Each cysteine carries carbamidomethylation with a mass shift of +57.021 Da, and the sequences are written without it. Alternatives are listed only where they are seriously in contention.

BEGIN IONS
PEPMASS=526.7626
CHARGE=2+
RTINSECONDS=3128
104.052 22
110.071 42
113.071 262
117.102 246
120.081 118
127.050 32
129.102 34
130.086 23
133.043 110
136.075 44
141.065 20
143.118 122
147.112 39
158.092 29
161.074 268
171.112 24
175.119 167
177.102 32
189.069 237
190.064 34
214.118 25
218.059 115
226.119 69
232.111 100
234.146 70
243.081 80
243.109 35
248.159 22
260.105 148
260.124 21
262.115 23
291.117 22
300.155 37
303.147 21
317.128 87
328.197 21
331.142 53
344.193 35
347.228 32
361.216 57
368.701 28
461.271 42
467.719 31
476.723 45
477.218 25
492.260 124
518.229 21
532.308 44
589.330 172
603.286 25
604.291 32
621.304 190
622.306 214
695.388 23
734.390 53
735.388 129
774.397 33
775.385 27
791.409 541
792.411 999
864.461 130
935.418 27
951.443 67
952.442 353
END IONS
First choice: GMAGFGANISK
Estimated probability: 0.50
Close rivals: GMAGFGANLSK [0.50]
Fragment assignments, assuming the first: 161.074 -> a2; 189.069 -> b2; 589.330 -> y6; 260.105 -> b3; 864.461 -> y9; 120.081 -> Imm-F; 232.111 -> a3; 317.128 -> b4; 234.146 -> y2; 532.308 -> y5; 461.271 -> y4; 147.112 -> y1; 243.109 -> int. GAN; 129.102 -> y1-H2O; 347.228 -> y3; 368.701 -> y7^2+; 130.086 -> y1-NH3; 104.052 -> Imm-M
Probably co-isolated: VCGLEMSVR/2 at m/z 525.76, with 175.119 -> y1; 361.216 -> y3; 492.260 -> y4; 621.304 -> y5; 734.390 -> y6; 791.409 -> y7; 951.443 -> y8

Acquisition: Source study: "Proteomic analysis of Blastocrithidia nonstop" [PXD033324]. The proteins had been digested by trypsin. MS2 spectra: HCD, acquired on LTQ Orbitrap Elite.